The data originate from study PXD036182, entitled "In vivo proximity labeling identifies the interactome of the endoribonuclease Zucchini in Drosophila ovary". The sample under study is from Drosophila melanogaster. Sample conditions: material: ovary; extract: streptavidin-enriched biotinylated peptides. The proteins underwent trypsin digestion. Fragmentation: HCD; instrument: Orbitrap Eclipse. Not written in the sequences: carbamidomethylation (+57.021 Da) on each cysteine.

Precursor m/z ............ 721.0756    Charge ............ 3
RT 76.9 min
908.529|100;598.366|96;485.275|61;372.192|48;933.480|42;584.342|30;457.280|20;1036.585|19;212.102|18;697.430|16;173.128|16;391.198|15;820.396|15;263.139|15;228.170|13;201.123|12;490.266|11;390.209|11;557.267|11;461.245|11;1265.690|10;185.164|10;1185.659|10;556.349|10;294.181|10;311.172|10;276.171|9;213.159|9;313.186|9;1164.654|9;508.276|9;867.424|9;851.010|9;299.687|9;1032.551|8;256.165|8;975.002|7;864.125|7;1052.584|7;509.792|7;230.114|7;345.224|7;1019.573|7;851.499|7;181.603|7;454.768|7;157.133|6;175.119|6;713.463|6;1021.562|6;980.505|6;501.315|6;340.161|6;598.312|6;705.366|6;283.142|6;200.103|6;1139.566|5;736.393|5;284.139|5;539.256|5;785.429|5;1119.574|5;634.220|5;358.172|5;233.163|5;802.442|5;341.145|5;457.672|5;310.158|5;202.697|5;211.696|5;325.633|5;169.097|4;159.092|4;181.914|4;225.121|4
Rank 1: [Gln->pyro-Glu]-QLFLVLAQTQQPNVPGVLGR 99%
Modified residues: cyclisation to pyroglutamate on the N-terminus
Formula: C99H161N27O27
Calculated mass: 2160.2055 Da
Explained intensity: 57%
Bond coverage: 13 of 19
Protein: Complex I assembly factor Egm, mitochondrial (Egm, Q5U117)
Protein positions: 241-260
Species: Drosophila melanogaster
Order taken from the database: Q1-L2, A7-Q8, P12-V14, G16-V17, L18-G19
Peak annotations:
908.53  y9
598.37  y6
485.28  b4
372.19  b3
584.34  b5
457.28  a4
1036.59  y10
212.10  internal PN
697.43  b6
1265.69  y12
185.16  internal LV-CO
556.35  a5
311.17  internal PNV
213.16  internal LV
313.19  internal LAQ
1164.65  y11
299.69  y6^2
230.11  internal QT
345.22  y3
1019.57  y10-NH3
454.77  y9^2
175.12  y1
501.32  y5
340.16  internal QPN
200.10  internal AQ
358.17  internal QTQ
225.12  b2